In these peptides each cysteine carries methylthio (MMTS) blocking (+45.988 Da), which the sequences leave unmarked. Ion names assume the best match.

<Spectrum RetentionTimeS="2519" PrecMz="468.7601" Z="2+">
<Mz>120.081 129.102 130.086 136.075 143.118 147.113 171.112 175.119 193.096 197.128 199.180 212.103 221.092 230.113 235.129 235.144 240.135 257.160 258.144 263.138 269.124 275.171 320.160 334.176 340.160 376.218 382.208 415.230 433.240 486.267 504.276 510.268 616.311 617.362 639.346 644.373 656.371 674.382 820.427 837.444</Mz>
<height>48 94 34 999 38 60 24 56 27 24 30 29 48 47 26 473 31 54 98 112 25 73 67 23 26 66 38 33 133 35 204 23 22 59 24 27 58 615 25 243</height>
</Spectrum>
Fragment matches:
ion	m/z
y1	147.113
y2	275.171
y3	376.218
y6	617.362
y7	674.382
y8	837.444
b2	263.138
b3	320.160
b4	433.240
b5	504.276
y1-H2O	129.102
y1-NH3	130.086
y2-H2O	257.160
y2-NH3	258.144
y7-H2O	656.371
b4-H2O	415.230
b5-H2O	486.267
a2	235.144
int. GL-CO	143.118
int. GL	171.112
int. YG-CO	193.096
int. TQ-H2O	212.103
int. YG	221.092
int. TQ	230.113
int. YGL	334.176
imm Y	136.075
Peptide: VYGLAGTQK
Reliability: very high
Lower-ranked matches: n/a
Chemical formula: C42H69N11O13 | Theoretical neutral mass: 935.5076 Da | Precursor error: -2.1 ppm | Explained intensity: 90% | Bond coverage: 8 of 8 | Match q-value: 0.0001 | Taxon: Marchantia polymorpha

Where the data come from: The sample comes from Marchantia polymorpha. The proteins underwent trypsin digestion. The peptide ions were fragmented by HCD; the mass spectrometer was Orbitrap Exploris 480.